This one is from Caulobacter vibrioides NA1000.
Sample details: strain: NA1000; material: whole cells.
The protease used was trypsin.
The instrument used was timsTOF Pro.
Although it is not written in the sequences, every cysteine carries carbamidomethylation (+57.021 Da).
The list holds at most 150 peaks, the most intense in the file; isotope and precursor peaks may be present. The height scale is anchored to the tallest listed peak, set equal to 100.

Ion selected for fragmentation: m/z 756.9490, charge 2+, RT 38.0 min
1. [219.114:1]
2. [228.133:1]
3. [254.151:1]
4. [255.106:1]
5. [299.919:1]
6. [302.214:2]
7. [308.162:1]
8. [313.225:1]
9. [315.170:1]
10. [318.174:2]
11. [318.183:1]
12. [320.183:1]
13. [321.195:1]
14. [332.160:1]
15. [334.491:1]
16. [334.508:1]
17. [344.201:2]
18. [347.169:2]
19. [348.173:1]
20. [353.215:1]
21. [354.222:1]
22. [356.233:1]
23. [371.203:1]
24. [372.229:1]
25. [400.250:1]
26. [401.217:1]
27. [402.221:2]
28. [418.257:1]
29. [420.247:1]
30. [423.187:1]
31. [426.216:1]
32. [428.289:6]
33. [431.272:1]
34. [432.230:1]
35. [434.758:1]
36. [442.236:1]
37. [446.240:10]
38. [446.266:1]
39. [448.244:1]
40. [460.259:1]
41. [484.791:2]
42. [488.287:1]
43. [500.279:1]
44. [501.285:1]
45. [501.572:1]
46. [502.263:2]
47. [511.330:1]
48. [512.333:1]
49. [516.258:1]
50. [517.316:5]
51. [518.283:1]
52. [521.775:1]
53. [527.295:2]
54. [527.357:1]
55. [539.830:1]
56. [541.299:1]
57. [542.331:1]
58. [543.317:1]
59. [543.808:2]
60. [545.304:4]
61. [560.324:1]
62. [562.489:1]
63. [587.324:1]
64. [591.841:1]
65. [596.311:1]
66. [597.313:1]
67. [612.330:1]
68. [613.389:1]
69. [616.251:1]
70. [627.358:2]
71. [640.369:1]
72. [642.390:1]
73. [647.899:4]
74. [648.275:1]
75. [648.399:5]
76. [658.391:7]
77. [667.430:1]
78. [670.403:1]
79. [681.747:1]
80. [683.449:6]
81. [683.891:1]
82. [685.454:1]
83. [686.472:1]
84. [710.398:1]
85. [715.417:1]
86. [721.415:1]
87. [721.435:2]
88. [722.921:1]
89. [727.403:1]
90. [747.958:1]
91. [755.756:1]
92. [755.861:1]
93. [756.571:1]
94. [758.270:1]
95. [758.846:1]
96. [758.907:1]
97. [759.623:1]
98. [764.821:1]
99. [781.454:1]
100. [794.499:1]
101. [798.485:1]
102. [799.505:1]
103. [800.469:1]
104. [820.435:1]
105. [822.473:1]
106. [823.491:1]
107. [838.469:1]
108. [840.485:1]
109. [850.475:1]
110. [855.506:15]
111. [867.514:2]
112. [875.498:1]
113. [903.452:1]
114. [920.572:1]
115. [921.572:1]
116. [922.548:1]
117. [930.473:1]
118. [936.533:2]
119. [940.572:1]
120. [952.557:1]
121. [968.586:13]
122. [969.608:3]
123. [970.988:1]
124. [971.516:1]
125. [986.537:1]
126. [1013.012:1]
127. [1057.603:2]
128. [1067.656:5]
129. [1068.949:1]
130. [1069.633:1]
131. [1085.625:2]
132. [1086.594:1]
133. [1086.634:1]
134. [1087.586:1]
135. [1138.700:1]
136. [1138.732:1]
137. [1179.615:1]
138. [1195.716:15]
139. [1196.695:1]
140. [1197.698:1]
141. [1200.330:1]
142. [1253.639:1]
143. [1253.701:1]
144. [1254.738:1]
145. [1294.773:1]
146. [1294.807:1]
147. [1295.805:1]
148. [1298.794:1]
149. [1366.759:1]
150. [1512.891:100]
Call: AFVGAVLGDRVPALK (0.99)
Mods: none | Calculated monoisotopic mass: 1511.8824 Da | Error: +0.7 ppm | Protein match: D,D-heptose 1,7-bisphosphate phosphatase (CCNA_03731, A0A0H3CCB7) | Location: 167-181 | Protein's organism: Caulobacter vibrioides | Measured neutral mass: 1511.883 Da
Annotation: [(428.289, "y4"), (527.357, "y5"), (683.449, "y6"), (798.485, "y7"), (855.506, "y8"), (968.586, "y9"), (484.791, "y9++"), (1067.656, "y10"), (1138.700, "y11"), (1195.716, "y12"), (1294.773, "y13"), (647.899, "y13++"), (721.435, "y14++"), (219.114, "b2"), (318.183, "b3"), (446.240, "b5"), (545.304, "b6"), (658.391, "b7"), (715.417, "b8"), (986.537, "b10"), (1085.625, "b11"), (543.317, "b11++"), (591.841, "b12++"), (1253.701, "b13"), (627.358, "b13++"), (1366.759, "b14"), (683.891, "b14++"), (313.225, "y3-H2O"), (781.454, "y7-NH3"), (838.469, "y8-NH3"), (527.295, "b6-H2O"), (517.316, "a6"), (747.958, "prec-H2O++"), (1512.891, "prec"), (228.133, "internal VGA"), (371.203, "internal DRV"), (648.399, "y13++ isotope"), (1086.634, "b11 isotope")]